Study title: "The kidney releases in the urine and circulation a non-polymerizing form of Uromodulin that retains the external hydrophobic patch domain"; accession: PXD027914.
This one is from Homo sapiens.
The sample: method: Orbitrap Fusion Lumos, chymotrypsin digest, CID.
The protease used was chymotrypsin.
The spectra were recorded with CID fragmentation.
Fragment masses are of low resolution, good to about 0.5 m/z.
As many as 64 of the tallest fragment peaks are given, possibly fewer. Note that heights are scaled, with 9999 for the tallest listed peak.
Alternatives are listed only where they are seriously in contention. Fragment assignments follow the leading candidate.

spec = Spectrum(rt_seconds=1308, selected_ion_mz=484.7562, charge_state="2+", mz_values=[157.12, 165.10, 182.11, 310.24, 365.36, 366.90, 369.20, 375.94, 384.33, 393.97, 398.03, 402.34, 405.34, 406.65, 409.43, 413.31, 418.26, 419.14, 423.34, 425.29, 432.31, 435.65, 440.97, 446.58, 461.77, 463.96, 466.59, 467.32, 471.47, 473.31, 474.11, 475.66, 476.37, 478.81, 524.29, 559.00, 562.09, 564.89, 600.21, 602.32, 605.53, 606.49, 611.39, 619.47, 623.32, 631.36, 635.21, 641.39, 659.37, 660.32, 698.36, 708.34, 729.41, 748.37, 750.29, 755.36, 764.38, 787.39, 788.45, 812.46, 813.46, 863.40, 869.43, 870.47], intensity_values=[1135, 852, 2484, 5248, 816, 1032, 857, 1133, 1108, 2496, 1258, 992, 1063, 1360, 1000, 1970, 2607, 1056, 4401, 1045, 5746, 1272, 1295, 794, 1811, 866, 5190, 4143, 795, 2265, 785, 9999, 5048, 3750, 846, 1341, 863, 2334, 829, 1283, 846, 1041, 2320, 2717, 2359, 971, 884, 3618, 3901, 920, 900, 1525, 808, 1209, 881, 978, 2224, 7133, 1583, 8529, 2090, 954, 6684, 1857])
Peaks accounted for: b2 = 157.12, y1 = 182.11, y2 = 310.24, y3 = 423.34, p-H2O++ = 475.66, y4 = 524.29, y5 = 611.39, b8-H2O = 641.39, b8 = 659.37, b8 iso1 = 660.32, y6 = 698.36, y7 = 755.36, b9 = 787.39, b9 iso1 = 788.45, y8 = 812.46, y8 iso1 = 813.46, y9 = 869.43, y9 iso1 = 870.47
Proposed peptide: VGGGSSTIKY
Confidence: 99%
Close rivals: n/a
Theoretical neutral mass: 967.4975 Da
Error: +0.4 ppm
Backbone bonds with an ion: 9 of 9
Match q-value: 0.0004
Precursor neutral mass: 967.498 Da
Termini: one end was not made by the enzyme